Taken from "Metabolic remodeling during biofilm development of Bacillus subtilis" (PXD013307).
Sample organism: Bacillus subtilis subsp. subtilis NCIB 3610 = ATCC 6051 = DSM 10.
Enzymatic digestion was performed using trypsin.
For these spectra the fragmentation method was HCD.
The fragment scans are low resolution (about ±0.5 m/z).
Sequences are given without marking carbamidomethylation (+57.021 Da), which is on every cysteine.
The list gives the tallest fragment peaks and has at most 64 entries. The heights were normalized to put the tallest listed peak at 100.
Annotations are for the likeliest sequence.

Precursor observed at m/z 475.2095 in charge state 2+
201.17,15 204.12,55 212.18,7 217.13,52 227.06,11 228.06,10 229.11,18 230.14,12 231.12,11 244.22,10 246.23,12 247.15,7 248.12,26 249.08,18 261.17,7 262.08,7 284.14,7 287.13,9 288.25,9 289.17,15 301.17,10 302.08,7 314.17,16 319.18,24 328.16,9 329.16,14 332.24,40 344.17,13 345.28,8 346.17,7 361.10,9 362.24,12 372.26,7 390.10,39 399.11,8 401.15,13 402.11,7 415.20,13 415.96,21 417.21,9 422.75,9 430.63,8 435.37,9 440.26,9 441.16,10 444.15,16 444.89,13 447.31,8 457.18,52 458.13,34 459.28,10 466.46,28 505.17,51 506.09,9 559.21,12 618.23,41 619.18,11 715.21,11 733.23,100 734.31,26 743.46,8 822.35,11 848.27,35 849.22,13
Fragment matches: {"204.12": "y2", "319.18": "y3", "390.10": "y4", "505.17": "y5", "618.23": "y6", "733.23": "y7", "848.27": "y8", "217.13": "b2", "332.24": "b3", "372.26": "y4-H2O", "506.09": "y5 M+1", "619.18": "y6 M+1", "734.31": "y7 M+1", "849.22": "y8 M+1"}
Rank 1: TDDLDADGK
Confidence: 99%
Close rivals: none found
Mods: none
Formula: C37H60N10O19
Calculated mass: 948.4036 Da
Bonds covered: 7 of 8
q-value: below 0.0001
Neutral mass: 948.404 Da
Order not fixed by the main ion series: G8-K9